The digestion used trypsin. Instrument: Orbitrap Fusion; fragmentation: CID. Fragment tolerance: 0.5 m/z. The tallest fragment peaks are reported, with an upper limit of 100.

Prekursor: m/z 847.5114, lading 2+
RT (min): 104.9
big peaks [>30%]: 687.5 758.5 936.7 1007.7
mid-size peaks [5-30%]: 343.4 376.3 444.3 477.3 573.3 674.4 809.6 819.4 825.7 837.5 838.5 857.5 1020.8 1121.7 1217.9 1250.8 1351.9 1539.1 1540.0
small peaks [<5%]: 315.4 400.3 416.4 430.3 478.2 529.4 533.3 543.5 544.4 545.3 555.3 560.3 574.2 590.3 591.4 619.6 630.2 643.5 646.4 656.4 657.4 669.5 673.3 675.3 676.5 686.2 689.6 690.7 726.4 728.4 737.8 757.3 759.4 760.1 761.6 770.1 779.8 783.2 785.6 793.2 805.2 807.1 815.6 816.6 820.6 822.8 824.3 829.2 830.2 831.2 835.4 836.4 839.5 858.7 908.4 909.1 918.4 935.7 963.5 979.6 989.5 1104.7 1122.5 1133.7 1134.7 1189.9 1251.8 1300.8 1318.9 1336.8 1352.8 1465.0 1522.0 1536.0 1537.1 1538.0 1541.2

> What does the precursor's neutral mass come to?
From (m/z − 1.00728) × 2 we get 1693.008 Da.

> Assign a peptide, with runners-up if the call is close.
[TMT6plex]-LTETYVAPITK[TMT6plex]
Certainty: almost certain

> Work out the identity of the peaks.
a1 at 315.4 | b1 at 343.4 | y1 at 376.3 | b2 at 444.3 | y2 at 477.3 | y2 M+1 at 478.2 | a3 at 545.3 | b3 at 573.3 | b3 M+1 at 574.2 | y3 at 590.3 | y3 M+1 at 591.4 | a4 at 646.4 | b4-H2O at 656.4 | b4 at 674.4 | b4 M+1 at 675.3 | y4 at 687.5 | y5 at 758.5 | y5 M+1 at 759.4 | a5 at 809.6 | b5-H2O at 819.4 | b5-H2O M+1 at 820.6 | b5 at 837.5 | y6 at 857.5 | b6 at 936.7 | a7 at 979.6 | b7 at 1007.7 | y7 at 1020.8 | y8 at 1121.7 | y8 M+1 at 1122.5 | b9 at 1217.9 | y9 at 1250.8 | y9 M+1 at 1251.8 | b10 at 1318.9 | y10 at 1351.9 | y10 M+1 at 1352.8

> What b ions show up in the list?
b1, b2, b3, b4, b5, b6, b7, b9 and b10.

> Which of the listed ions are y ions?
y1, y2, y3, y4, y5, y6, y7, y8, y9 and y10.